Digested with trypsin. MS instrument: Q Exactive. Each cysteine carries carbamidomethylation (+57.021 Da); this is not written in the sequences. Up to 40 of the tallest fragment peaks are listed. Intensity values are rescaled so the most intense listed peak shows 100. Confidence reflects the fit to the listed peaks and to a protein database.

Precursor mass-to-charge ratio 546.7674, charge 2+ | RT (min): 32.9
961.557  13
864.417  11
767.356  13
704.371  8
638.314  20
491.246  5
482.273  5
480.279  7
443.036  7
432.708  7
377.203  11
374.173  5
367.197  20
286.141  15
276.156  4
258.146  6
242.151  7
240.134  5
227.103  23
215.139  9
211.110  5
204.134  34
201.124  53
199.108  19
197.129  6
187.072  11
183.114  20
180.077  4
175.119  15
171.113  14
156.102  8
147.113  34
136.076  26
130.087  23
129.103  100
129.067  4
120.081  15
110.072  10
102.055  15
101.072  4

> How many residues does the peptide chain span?
Number of residues: 9.

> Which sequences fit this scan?
EVPEFNTEK (99%)

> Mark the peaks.
102.055 is a1; 120.081 is immonium F; 129.103 is y1-H2O; 130.087 is y1-NH3; 147.113 is y1; 201.124 is a2; 211.110 is b2-H2O; 258.146 is y2-H2O; 276.156 is y2; 374.173 is internal PEF; 377.203 is y3; 432.708 is y7^2; 491.246 is y4; 638.314 is y5; 767.356 is y6; 864.417 is y7

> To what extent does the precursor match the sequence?
The m/z calculates to 546.7640, so the error is +6.2 ppm.

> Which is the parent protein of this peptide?
Trigger factor (tig, A0AAE6M8H5, Treponema phagedenis), residues 106 to 114.

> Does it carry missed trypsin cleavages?
No site was missed.